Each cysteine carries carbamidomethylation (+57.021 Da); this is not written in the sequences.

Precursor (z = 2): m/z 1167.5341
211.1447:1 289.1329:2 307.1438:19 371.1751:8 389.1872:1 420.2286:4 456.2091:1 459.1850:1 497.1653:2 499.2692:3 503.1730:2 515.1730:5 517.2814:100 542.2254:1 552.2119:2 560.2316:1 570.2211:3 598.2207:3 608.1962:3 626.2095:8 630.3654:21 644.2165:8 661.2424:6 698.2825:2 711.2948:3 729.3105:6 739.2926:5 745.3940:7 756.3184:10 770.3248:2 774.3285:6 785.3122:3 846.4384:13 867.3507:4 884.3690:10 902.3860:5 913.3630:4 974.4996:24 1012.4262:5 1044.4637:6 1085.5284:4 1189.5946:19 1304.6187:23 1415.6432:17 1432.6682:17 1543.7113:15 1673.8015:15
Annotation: 307.14 y2 +CK, 420.23 y3 +I, 517.28 y4 +P, 630.37 y5 +I, 745.39 y6 +D, 846.44 y7 +T, 974.50 y9 +GA, 1189.59 y11 +SQ, 1304.62 y12 +D, 1432.67 y13 +Q, 661.24 b7, 774.33 b8 +L, 902.39 b9 +Q, 289.13 y2-H2O, 499.27 y4-H2O, 1085.53 y10-NH3, 1415.64 y13-NH3, 1543.71 y14-NH3, 515.17 b6-NH3, 644.22 b7-NH3, 756.32 b8-H2O, 884.37 b9-H2O, 1012.43 b10-H2O, 211.14 internal IP, 371.18 internal PIC, 459.19 internal QQDS
Peptide matches: {"GTDSGNELQQDSQGATDIPICK": "85%", "GTESGNDLQQDSQGATDIPICK": "10%"}
More than one peptide fits the precursor and some of the fragments.
Modified residues: only the fixed ones | Molecular formula: C93H152N28O40S | Monoisotopic mass: 2333.0441 Da | Precursor mass error: +4.1 ppm | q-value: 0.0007 | Protein match: SAG-related sequence SRS22C (TGRH88_032070, A0A7J6KAL4) | Residues: 23-44 | Organism: Toxoplasma gondii

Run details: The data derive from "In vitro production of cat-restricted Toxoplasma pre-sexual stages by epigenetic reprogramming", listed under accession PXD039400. Species listed for the study: Homo sapiens and Toxoplasma gondii RH. Experimental condition: strain: RH AP2XII-1 mAID / AP2XI-2 mAID; material: infected human foreskin fibroblast cells; genotype: AP2XII-1 and AP2XI-2 conditional double knockdown (auxin-inducible degron); treatment: indole-3-acetic acid (AP2 depletion); time: 48 h; medium: DMEM with 10% fetal bovine serum. Digest: trypsin. Acquisition instrument: Q Exactive HF.